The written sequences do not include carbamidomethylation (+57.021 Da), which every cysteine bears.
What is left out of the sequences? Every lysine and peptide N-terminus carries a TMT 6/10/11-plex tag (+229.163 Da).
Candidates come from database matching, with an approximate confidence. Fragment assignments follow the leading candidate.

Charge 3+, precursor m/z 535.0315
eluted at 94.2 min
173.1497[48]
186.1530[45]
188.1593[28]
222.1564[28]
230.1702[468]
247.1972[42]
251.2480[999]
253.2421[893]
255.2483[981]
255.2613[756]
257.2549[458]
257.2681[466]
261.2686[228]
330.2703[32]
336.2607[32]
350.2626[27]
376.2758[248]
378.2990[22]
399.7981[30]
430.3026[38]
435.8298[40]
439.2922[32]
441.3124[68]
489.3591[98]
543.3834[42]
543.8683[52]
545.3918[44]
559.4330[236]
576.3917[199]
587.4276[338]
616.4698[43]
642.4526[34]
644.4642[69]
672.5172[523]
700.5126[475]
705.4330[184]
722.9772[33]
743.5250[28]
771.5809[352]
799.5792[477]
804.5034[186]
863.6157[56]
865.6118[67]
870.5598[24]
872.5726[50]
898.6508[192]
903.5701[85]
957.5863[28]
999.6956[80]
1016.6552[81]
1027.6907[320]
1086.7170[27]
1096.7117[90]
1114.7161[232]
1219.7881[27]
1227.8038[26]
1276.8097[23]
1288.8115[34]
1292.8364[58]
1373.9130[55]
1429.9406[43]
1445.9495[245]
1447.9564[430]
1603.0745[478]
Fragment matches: 376.2758 y1+, 489.3591 y2+, 576.3917 y3+, 705.4330 y4+, 804.5034 y5+, 903.5701 y6+, 1016.6552 y7+, 587.4276 b1+, 700.5126 b2+, 799.5792 b3+, 898.6508 b4+, 1027.6907 b5+, 1114.7161 b6+, 1227.8038 b7+, 441.3124 b4-NH3++, 1096.7117 b6-H2O+, 559.4330 a1+, 672.5172 a2+, 771.5809 a3+, 999.6956 a5+, 1603.0745 parent+, 230.1702 cleaved tag
Sequences that fit:
  KLVVESIK | 99%
Calculated mass: 1602.0689 Da; Intensity explained: 45%; Bonds covered: 7 of 7; Organism: Cyprinodon variegatus; Measured neutral mass: 1602.073 Da

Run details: In terms of species, the sample is from Cyprinodon variegatus. Sample details: run type: fraction series; material: liver; sex: male; TMT mix: 5 ethinyl estradiol 100 ng/L pools and 5 solvent control (DMSO) pools; time: 7 days exposure. The protease here was trypsin. The mass spectrometer used for acquisition was LTQ Orbitrap Elite.